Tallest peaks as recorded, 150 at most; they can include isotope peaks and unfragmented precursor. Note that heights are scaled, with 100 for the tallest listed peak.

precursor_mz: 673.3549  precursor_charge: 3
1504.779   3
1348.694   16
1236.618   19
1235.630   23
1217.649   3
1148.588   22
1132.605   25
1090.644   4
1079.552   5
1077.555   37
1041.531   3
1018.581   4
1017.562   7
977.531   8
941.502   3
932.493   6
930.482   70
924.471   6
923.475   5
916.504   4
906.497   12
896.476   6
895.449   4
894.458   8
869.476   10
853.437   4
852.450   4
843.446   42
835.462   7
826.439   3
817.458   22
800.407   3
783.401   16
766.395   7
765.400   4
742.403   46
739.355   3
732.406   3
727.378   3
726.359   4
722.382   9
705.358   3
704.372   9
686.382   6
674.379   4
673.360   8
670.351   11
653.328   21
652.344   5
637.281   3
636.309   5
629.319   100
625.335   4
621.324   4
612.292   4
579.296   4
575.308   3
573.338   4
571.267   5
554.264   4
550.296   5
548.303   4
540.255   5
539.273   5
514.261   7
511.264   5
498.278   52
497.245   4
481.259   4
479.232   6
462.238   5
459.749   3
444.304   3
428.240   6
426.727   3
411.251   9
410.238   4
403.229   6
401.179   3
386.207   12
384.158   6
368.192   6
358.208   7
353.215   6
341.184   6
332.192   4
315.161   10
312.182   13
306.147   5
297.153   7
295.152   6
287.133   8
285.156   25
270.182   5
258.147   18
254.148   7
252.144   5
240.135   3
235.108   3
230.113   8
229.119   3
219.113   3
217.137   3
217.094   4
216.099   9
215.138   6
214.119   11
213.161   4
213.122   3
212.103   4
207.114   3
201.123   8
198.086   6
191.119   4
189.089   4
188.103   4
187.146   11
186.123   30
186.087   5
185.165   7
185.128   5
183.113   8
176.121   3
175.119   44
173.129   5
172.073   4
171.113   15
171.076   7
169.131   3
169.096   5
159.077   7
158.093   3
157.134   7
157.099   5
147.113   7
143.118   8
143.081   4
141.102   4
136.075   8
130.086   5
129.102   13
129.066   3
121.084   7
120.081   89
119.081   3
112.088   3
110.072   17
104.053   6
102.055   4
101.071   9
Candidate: LGNTQGVISAFSTIMSVHR (confidence 99%)
Molecular formula: C87H144N26O27S
Precursor mass error: +0.7 ppm
Residues the ladder does not order: L1-G2, G6-V7
Peaks accounted for: y1 +R at 175.119, y2 +H at 312.182, y3 +V at 411.251, y4 +S at 498.278, y5 +M at 629.319, y5^2 at 315.161, y6 +I at 742.403, y7 +T at 843.446, y8 +S at 930.482, y9 +F at 1077.555, y9^2 at 539.273, y10 +A at 1148.588, y11 +S at 1235.630, y12 +I at 1348.694, y14 +GV at 1504.779, y17^2 +NTQ at 924.471, b2 +LG at 171.113, b3 +N at 285.156, b4 +T at 386.207, b5 +Q at 514.261, b7 +GV at 670.351, b10 +ISA at 941.502, y1-17 at 158.093, y2-17 at 295.152, y4-17 at 481.259, y5-17 at 612.292, b4-18 at 368.192, b6-17 at 554.264, b7-18 at 652.344, b7-17 at 653.328, b8-17 at 766.395, b9-18 at 852.450, b9-17 at 853.437, a2 at 143.118, a4 at 358.208, int. GV-28 at 129.102, int. GV at 157.099, int. SA at 159.077, int. GN at 172.073, int. IS-28 at 173.129, int. IS-18 at 183.113, int. VI-28 at 185.165, int. QG at 186.087, int. TI-28 at 187.146, int. NT-28 at 188.103, int. AF-28 at 191.119, int. NT-18 at 198.086, int. IS at 201.123, int. FS-28 at 207.114, int. TQ-18 at 212.103, int. VI at 213.161, int. TI at 215.138, int. NT at 216.099, int. AF at 219.113, int. TQ at 230.113, int. FS at 235.108, int. GVI at 270.182, int. TQG at 287.133, int. SAF at 306.147, int. GNTQ at 401.179, imm Q at 101.071, imm M at 104.053, imm H at 110.072, imm R-17 at 112.088, imm F at 120.081, imm F 13C at 121.084, y1 13C at 176.121

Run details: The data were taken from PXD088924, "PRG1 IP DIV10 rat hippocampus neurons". The analysed material came from Rattus norvegicus. The sample: material: primary hippocampal neurons, immunoprecipitate; time: 10 days in vitro. Enzyme: trypsin. These spectra were measured on Q Exactive HF-X. Charge deconvolution was applied to those fragments whose charge was readable.